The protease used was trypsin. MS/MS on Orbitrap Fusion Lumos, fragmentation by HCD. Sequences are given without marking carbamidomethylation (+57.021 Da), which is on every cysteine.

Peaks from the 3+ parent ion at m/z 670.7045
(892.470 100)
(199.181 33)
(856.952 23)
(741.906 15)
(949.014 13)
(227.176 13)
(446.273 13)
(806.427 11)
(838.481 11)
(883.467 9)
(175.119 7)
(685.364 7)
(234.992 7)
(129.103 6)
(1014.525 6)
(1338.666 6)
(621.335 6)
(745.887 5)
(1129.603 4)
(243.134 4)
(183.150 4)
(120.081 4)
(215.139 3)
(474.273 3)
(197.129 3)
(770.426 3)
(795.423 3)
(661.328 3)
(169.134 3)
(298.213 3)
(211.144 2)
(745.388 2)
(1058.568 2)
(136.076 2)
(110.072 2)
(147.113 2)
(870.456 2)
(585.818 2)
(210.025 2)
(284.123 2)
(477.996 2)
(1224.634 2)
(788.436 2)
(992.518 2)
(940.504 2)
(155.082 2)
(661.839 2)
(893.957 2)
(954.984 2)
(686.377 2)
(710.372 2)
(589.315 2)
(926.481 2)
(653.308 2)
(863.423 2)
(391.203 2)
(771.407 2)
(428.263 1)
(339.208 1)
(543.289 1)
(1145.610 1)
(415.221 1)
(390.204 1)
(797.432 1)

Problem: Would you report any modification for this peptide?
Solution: No modification to report.

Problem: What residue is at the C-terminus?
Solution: It is arginine (R).

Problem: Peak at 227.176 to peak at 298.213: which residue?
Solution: The residue matching the gap of 71.037 is alanine (A), residue mass 71.037.

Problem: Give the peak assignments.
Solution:
| m/z | ion |
|---|---|
| 175.119 | y1+ +R |
| 446.273 | y4+ +SAI |
| 788.436 | y7+ +QVD |
| 1014.525 | y9+ +PE |
| 585.818 | y10++ +R |
| 621.335 | y11++ +A |
| 685.364 | y12++ +Q |
| 741.906 | y13++ +L |
| 806.427 | y14++ +E |
| 856.952 | y15++ +T |
| 892.470 | y16++ +A |
| 949.014 | y17++ +I |
| 227.176 | b2+ +II |
| 298.213 | b3+ +A |
| 428.263 | y4-H2O+ |
| 543.289 | y5-H2O+ |
| 771.407 | y7-NH3+ |
| 1224.634 | y11-NH3+ |
| 883.467 | y16-H2O++ |
| 940.504 | y17-NH3++ |
| 199.181 | a2+ |
| 215.139 | internal EL-CO |
| 243.134 | internal EL |
| 415.221 | internal IATE |

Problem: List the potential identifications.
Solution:
1. IIATELQARPEQVDSAIR (99%)